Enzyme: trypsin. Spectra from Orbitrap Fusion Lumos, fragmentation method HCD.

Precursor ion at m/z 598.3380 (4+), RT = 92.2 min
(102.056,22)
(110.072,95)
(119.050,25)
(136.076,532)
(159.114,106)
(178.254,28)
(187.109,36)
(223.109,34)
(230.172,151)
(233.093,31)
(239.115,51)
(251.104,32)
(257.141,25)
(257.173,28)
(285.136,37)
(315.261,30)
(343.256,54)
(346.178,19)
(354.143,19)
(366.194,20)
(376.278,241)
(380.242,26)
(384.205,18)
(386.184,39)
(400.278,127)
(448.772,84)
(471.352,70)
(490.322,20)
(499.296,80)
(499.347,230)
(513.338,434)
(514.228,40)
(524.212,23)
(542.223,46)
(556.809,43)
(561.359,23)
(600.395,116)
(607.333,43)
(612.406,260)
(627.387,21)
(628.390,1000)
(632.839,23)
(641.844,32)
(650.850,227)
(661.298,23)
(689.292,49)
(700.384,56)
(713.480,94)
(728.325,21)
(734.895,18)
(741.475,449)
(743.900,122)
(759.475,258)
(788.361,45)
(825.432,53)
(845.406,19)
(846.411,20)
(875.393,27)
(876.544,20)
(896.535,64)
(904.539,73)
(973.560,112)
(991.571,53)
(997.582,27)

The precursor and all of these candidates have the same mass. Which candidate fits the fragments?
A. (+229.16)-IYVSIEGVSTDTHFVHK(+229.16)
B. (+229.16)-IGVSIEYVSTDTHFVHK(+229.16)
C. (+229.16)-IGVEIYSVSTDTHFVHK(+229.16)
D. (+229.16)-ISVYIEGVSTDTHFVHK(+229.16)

Answer: C

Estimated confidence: very high
Fragment annotation: 102.056: imm(E), 110.072: imm(H), 136.076: imm(Y), 159.114: internal SV-CO, 187.109: internal SV, 223.109: internal YS-CO, 230.172: whole tag, 233.093: internal YS-H2O, 239.115: internal TH, 251.104: internal YS, 257.141: internal HF-CO, 257.173: y2++, 285.136: internal HF, 315.261: a1, 343.256: b1, 354.143: internal DTH, 376.278: y1, 380.242: y4++, 384.205: internal HFV, 386.184: internal THF, 400.278: b2, 448.772: y5++, 471.352: a3, 499.296: y6++, 499.347: b3, 513.338: y2, 556.809: y7++, 600.395: a4, 607.333: y8++, 612.406: y3, 628.390: b4, 641.844: y9-H2O++, 650.850: y9++, 700.384: y10++, 713.480: a5, 734.895: y11-H2O++, 741.475: b5, 743.900: y11++, 759.475: y4, 825.432: y12++, 876.544: a6, 896.535: y5, 904.539: b6, 973.560: b7-H2O, 991.571: b7, 997.582: y6